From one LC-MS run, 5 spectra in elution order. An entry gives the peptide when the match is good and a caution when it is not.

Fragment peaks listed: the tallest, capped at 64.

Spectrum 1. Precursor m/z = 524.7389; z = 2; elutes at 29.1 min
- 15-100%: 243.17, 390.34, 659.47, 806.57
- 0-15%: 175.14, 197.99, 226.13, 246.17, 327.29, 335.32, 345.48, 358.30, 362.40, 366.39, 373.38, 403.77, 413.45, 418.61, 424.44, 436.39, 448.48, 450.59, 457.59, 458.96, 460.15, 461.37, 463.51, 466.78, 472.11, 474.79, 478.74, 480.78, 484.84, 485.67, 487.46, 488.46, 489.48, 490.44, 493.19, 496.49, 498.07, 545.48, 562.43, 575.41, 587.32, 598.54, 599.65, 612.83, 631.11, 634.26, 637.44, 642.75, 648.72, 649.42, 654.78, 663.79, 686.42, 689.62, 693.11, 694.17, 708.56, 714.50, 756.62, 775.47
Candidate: [+57.0215]-GQFPNLC[+57.0215]R
Posterior probability: 65%
Other possibilities: -
Peak assignments: 226.13 b2-NH3, 243.17 b2, 335.32 y2, 362.40 a3, 373.38 b3-NH3, 390.34 b3, 487.46 b4, 562.43 y4, 659.47 y5, 686.42 a6, 714.50 b6, 806.57 y6

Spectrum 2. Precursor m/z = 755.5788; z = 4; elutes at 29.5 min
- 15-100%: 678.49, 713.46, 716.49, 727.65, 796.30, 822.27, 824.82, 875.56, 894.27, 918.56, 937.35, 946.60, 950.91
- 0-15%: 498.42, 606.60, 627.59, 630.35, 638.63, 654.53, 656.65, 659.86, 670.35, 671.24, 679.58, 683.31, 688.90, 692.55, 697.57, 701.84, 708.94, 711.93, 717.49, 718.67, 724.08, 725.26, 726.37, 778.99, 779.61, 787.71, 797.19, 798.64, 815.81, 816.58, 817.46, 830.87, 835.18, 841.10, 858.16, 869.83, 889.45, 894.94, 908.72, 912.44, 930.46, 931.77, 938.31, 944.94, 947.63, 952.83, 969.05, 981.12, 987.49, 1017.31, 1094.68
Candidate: none found

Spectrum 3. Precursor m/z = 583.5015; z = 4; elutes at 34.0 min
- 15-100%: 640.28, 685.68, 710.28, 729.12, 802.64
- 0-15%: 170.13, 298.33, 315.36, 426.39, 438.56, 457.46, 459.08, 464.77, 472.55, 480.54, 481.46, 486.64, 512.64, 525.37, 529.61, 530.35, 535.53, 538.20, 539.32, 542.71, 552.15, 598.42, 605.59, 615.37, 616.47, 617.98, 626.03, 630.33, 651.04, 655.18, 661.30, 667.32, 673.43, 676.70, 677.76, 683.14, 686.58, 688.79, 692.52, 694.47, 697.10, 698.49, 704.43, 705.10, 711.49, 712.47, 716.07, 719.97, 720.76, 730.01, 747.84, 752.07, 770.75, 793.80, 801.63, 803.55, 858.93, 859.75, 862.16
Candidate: WQQGN[+0.9840]IFSC[+57.0215]SVM[+15.9949]HEALHNR
Posterior probability: 55%
Other possibilities: WQQ[+0.9840]GNIFSC[+57.0215]SVM[+15.9949]HEALHNR (confidence 30%); WQ[+0.9840]QGNIFSC[+57.0215]SVM[+15.9949]HEALHNR (confidence 5%)
Peak assignments under the best match: 486.64 y12³⁺, 535.53 y13³⁺, 605.59 y10²⁺ or b10²⁺, 615.37 b5, 667.32 y17-H2O³⁺ or y17-NH3³⁺, 673.43 y17³⁺, 685.68 y11²⁺, 710.28 b6-H2O, 729.12 y12²⁺, 802.64 y13²⁺, 858.93 y14²⁺

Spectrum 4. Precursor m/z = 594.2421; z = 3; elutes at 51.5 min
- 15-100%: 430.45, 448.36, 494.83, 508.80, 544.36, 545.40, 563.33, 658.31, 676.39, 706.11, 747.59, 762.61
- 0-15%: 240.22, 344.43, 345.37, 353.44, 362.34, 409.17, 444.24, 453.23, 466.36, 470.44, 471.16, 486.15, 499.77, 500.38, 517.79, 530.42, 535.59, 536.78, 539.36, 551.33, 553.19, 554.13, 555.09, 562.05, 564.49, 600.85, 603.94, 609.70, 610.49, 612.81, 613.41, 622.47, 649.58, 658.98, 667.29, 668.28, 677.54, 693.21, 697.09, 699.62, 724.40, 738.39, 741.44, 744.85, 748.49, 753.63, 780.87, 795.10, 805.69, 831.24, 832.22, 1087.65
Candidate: EQLGEFYEALDC[+57.0215]LR and a potassium ion in place of a proton (+37.956 Da), position not fixed by the fragments
Posterior probability: 90%
Other possibilities: -
Peak assignments: 240.22 b2-H2O, 430.45 y3-H2O, 448.36 y3, 508.80 b8-H2O²⁺, 517.79 b8²⁺, 530.42 y8-H2O²⁺, 539.36 y8²⁺ or b5-H2O, 544.36 b9-H2O²⁺, 553.19 b9²⁺, 563.33 y4, 564.49 y4 iso1, 612.81 y9²⁺, 658.31 b11-H2O²⁺ or y5-H2O, 676.39 y5, 697.09 y11-H2O²⁺, 706.11 y11²⁺, 747.59 y6 or b12²⁺, 753.63 y12-H2O²⁺, 762.61 y12²⁺

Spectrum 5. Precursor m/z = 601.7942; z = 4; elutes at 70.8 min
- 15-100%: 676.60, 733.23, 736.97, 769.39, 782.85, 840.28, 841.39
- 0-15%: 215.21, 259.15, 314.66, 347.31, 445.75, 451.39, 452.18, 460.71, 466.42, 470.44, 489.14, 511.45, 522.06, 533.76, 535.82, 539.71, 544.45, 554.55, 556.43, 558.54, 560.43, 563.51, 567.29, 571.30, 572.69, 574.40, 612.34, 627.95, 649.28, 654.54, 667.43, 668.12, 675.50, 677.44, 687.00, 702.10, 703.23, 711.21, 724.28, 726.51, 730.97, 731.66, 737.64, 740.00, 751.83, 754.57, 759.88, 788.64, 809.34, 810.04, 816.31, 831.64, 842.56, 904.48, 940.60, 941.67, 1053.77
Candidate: VPTADLEDVLPLAEDITNILSK plus a calcium ion in place of two protons (+37.947 Da), site not determined
Posterior probability: 90%
Other possibilities: -
Peak assignments: 347.31 y3, 556.43 y5-H2O, 567.29 b11-H2O²⁺ or b11-NH3²⁺, 574.40 y5, 627.95 y11²⁺, 667.43 y12-H2O²⁺, 668.12 b13²⁺, 675.50 y6, 676.60 y12²⁺, 726.51 b7, 733.23 y13²⁺, 782.85 y14²⁺, 788.64 y7, 809.34 b15²⁺, 840.28 y15²⁺, 940.60 b9, 941.67 b9 iso1

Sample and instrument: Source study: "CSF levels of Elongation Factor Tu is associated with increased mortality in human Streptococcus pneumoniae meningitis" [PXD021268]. Organism of origin: Homo sapiens. The sample: material: cerebrospinal fluid; clinical group: pneumococcal meningitis; time: hospital admission, before antibiotics. Proteins were proteolysed with trypsin. Fragmentation was carried out by CID, with LTQ Orbitrap as the instrument. Expect fragment mass errors of up to 0.5 m/z.